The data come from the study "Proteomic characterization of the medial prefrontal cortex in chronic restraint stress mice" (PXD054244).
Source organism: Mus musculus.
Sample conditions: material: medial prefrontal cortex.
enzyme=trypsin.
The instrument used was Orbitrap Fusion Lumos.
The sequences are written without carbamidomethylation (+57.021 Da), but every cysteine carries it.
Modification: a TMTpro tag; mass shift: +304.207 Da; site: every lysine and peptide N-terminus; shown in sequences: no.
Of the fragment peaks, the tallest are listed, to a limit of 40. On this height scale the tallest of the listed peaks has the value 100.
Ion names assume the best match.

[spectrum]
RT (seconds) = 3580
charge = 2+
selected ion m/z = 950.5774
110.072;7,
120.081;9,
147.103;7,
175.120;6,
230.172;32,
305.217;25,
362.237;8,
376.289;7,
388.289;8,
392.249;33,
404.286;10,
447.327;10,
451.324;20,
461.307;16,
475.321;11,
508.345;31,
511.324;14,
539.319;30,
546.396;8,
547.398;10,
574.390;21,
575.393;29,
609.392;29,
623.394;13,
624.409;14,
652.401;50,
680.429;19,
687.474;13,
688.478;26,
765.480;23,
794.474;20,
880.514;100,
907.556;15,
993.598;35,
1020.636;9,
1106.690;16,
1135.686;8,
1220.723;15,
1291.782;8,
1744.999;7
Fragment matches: [(451.324, "y1"), (508.345, "y2"), (609.392, "y3"), (680.429, "y4"), (794.474, "y5"), (907.556, "y6"), (1020.636, "y7"), (392.249, "b1"), (539.319, "b2"), (652.401, "b3"), (765.480, "b4"), (880.514, "b5"), (993.598, "b6"), (1106.690, "b7"), (1220.723, "b8"), (511.324, "a2"), (624.409, "a3"), (120.081, "F immonium"), (305.217, "whole tag")]
Top candidate: SFLLDLLNATGK
Confidence: high
Not ruled out: nothing close
Modifications: only the fixed ones
Molecular formula: C75[13C]14H148N16[15N]4O24
Calculated monoisotopic mass: 1899.1326 Da
Precursor error: +4.0 ppm
Share of listed intensity explained: 66%
Cleavages seen: 11 of 11
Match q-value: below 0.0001
Order not fixed by the main ion series: none